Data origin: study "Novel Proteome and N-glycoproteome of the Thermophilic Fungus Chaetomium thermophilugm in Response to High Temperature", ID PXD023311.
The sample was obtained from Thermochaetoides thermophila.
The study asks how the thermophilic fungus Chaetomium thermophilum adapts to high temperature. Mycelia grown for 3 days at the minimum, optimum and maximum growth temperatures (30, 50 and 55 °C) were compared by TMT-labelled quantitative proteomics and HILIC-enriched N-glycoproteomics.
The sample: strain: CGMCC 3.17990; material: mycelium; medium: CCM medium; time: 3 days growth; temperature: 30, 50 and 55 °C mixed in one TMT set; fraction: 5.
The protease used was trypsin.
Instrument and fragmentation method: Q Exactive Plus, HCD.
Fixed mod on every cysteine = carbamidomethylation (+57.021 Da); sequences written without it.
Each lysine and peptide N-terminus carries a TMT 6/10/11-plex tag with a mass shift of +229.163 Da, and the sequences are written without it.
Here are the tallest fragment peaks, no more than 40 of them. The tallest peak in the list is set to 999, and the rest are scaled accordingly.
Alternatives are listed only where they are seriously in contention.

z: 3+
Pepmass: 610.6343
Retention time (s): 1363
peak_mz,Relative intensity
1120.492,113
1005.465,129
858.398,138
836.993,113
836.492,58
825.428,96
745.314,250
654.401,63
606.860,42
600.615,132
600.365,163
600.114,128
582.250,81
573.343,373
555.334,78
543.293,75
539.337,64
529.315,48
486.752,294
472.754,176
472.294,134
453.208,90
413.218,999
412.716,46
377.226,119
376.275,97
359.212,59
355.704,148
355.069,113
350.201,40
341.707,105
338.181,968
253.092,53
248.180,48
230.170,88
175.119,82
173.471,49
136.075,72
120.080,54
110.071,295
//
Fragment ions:
  110.071 imm(H)
  120.080 imm(F)
  136.075 imm(Y)
  175.119 y1+
  230.170 cleaved tag
  253.092 int HD
  338.181 y2+
  355.704 b4++
  359.212 b1+
  413.218 b5++
  453.208 y3+
  472.294 b2+
  486.752 b6++
  543.293 b7++
  555.334 b3-H2O+
  573.343 b3+
  582.250 y4+
  745.314 y5+
  825.428 b5+
  858.398 y6+
  1005.465 y7+
  1120.492 y8+
Call: EITHDFLYEN[Deamidated]YR
Posterior probability: 0.99
Mods: deamidation on N10 | Chemical formula: C81[13C]4H121N18[15N]O26 | Protein: Septin-type G domain-containing protein (CTHT_0011000, G0S0R8) | Species: Chaetomium thermophilum | Precursor neutral mass: 1828.881 Da